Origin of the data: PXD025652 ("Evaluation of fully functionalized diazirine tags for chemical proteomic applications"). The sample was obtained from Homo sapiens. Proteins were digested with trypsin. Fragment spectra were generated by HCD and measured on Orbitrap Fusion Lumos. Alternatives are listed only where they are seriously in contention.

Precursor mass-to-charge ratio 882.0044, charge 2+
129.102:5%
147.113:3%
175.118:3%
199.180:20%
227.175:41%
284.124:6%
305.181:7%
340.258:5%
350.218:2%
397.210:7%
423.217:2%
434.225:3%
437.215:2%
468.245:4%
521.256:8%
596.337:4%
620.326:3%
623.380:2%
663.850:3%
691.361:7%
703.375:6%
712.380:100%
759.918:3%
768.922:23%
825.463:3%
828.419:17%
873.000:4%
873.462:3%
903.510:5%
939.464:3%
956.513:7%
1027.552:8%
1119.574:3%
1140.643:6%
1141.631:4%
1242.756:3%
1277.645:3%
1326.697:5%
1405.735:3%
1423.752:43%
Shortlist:
* LLLPGELAKHAVSEGTK, probability 99%
PTMs: none; Formula: C79H135N21O24; Calculated monoisotopic mass: 1761.9989 Da; Precursor mass error: -2.6 ppm; Matched intensity: 92%; Bond coverage: 14 of 16; Observed mass: 1761.994 Da; Order taken from the database: G5-E6, G15-T16
Labelled peaks: 129.102: y1-H2O | 147.113: y1 | 199.180: a2 | 227.175: b2 | 284.124: int. PGE | 305.181: y3 | 340.258: b3 | 397.210: int. LPGE | 434.225: y4 | 468.245: int. PGELA | 521.256: y5 | 596.337: int. PGELAK | 620.326: y6 | 623.380: b6 | 663.850: y13^2+ | 691.361: y7 | 703.375: y14-H2O^2+ | 712.380: y14^2+ | 759.918: y15-H2O^2+ | 768.922: y15^2+ | 825.463: y16^2+ | 828.419: y8 | 873.000: precursor-H2O^2+ | 956.513: y9 | 1027.552: y10 | 1140.643: y11 | 1242.756: b12 | 1326.697: y13 | 1405.735: y14-H2O | 1423.752: y14